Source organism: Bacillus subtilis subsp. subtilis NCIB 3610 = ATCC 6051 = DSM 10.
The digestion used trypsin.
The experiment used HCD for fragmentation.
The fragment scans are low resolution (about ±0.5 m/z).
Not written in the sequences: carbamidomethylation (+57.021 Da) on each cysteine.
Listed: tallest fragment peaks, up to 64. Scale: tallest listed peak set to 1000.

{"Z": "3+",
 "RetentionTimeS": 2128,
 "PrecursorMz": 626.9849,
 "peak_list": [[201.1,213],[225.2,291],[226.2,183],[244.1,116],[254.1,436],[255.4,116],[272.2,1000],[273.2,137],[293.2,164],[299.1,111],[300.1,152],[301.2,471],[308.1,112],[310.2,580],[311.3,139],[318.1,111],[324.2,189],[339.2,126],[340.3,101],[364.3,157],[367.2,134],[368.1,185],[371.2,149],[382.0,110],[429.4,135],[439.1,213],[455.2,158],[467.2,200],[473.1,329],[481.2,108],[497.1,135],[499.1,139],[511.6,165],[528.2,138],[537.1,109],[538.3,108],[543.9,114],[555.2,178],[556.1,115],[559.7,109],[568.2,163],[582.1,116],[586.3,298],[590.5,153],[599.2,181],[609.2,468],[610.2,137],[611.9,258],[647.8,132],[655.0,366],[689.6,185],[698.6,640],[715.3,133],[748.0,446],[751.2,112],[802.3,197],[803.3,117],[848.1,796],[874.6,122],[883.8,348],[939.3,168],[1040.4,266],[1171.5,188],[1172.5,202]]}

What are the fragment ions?
244.1 a3; 254.1 b3-H2O; 272.2 b3; 310.2 y2; 367.2 b4-H2O; 455.2 y3-H2O; 473.1 y3; 568.2 y4-H2O; 586.3 y4; 647.8 b12(2+); 655.0 y10(2+); 698.6 y11(2+); 715.3 y5; 748.0 y12(2+); 802.3 y6; 803.3 y6 13C; 848.1 y14(2+); 883.8 y15(2+); 939.3 y7; 1040.4 y8; 1171.5 y9

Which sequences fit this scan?
LASIVSHMTHSELYYK - almost certain, 99%

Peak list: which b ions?
b3 and b12.

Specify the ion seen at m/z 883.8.
Peak at m/z 883.8, assigned y15(2+): the last 15 residues (ASIVSHMTHSELYYK), charge 2+.

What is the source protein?
Uncharacterized protein YkkA (ykkA, P49854), residues 28 to 43.

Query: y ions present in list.
y2, y3, y4, y5, y6, y7, y8, y9, y10, y11, y12, y14 and y15.